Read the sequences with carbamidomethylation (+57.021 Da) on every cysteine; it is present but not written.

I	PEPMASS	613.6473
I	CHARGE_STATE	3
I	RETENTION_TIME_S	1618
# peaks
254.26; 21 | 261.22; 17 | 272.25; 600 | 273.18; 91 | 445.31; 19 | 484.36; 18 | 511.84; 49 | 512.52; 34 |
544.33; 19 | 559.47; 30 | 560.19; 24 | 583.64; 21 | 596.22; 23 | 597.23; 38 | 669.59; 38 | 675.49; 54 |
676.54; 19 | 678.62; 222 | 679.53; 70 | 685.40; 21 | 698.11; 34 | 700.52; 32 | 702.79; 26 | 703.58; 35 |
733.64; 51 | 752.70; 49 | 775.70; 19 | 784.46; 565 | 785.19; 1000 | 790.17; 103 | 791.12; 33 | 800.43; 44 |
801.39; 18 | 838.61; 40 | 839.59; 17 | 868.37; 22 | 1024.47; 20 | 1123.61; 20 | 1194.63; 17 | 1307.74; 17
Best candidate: YPLAVRPFYTM(ox)PDPR
Reliability: secure
Elemental formula: C86H127N21O22S | Calculated mass: 1837.9185 Da | Precursor error: +0.8 ppm | Bonds covered: 8 of 14 | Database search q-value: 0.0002 | Measured neutral mass: 1837.920 Da | Stretches of unproven order: P7-M11, P12-D13, P14-R15
Peak assignments: y2-H2O at 254.26; b2 at 261.22; y2 at 272.25; b4 at 445.31; b5 at 544.33; y14+++ at 559.47; b11++ at 678.62; y11++ at 698.11; b6 at 700.52; y12++ at 733.64; b13++ at 784.46; y13++ at 790.17; y14++ at 838.61; y8-H2O at 1024.47

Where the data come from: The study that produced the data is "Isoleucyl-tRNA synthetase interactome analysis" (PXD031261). This sample is of Homo sapiens origin. Sample details: strain: HEK293T; material: cells (anti-Flag affinity purification eluate); treatment: bait: Flag-tagged IARS1 construct; extract: anti-Flag immunoprecipitation, in-gel trypsin digest. Digestion was done with trypsin. The data come from Orbitrap Fusion Lumos. Fragments were measured at unit resolution, so match them within 0.5 m/z.